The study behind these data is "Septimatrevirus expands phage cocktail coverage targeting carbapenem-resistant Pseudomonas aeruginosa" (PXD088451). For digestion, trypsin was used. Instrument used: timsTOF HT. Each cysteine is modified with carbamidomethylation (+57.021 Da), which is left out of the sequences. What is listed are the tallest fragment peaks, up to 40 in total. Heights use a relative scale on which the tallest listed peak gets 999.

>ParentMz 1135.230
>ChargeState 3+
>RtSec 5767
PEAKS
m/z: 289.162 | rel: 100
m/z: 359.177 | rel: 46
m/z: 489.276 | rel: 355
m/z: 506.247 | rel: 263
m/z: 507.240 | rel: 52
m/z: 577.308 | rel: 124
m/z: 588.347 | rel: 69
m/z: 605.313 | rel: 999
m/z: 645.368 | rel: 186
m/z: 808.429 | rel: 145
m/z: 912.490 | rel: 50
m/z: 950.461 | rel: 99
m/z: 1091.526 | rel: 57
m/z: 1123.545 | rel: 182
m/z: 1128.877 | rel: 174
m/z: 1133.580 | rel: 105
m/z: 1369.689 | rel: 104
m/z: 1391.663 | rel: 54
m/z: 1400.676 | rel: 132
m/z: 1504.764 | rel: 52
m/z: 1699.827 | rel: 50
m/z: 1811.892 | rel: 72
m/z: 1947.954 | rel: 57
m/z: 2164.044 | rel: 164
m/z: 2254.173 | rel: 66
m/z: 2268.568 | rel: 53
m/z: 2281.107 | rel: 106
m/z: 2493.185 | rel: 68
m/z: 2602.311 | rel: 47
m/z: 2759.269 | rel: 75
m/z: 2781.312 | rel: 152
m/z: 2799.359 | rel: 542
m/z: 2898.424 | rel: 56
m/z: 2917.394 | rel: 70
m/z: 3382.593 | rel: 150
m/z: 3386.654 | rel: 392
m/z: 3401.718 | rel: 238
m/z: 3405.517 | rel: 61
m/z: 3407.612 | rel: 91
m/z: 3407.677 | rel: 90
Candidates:
1. VQMFVPPLSQDYVSLNESFVSNNYGVSINR: 90%
Molecular formula: C152H231N39O48S; Monoisotopic mass: 3402.6554 Da; Explained intensity: 66%; Precursor neutral mass: 3402.668 Da; Order taken from the database: V1-M3, P6-L8, S9-V13, S14-L15, N16-E17, F19-V20, S21-N23, S27-I28, N29-R30
Identified fragments:
- y2, 289.162
- b3, 359.177
- y4, 489.276
- b4, 506.247
- y5, 588.347
- b5, 605.313
- y6, 645.368
- y7, 808.429
- b8, 912.490
- y17(2+), 950.461
- y10, 1123.545
- y12, 1369.689
- y25-NH3(2+), 1391.663
- b13, 1504.764
- y15, 1699.827
- b17, 1947.954
- b19-H2O, 2164.044
- b20, 2281.107
- b24, 2759.269
- y25-H2O, 2781.312
- y25, 2799.359
- y26, 2898.424